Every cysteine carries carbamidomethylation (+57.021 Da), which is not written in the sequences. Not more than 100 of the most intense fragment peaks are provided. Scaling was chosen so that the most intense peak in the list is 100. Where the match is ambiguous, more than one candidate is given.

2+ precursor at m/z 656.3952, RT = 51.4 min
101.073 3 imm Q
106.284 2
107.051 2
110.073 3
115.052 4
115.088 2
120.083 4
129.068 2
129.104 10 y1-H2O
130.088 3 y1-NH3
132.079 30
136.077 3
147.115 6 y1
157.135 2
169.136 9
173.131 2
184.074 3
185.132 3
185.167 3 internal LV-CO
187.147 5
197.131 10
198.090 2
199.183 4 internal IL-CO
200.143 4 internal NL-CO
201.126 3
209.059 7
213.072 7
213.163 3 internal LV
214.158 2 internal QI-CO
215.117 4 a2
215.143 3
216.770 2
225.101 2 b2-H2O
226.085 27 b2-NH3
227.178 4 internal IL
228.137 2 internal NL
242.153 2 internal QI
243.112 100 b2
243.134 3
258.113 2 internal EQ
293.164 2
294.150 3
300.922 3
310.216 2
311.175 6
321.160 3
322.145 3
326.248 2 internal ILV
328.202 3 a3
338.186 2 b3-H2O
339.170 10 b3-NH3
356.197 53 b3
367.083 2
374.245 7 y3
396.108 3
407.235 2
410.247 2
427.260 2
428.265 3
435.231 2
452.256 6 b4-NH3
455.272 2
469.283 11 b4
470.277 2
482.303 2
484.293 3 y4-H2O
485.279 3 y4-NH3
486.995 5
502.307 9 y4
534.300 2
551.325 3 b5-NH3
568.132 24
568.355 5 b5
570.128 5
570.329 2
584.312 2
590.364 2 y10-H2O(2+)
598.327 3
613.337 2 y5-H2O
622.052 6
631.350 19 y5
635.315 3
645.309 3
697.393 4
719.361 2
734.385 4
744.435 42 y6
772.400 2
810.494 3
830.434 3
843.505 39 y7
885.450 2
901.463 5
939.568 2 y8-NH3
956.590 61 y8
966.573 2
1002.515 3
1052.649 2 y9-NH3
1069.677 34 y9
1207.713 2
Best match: NQILVLEQNLK
Conf.: almost certain, 99%
Molecular formula: C58H102N16O18
Error: +15.3 ppm
Bonds covered: 8 of 10
Protein's organism: Carnobacterium maltaromaticum

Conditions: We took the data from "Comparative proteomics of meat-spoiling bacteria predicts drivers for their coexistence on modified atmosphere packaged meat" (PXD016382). enzyme=trypsin. Recorded with HCD fragmentation (instrument: Q Exactive HF-X).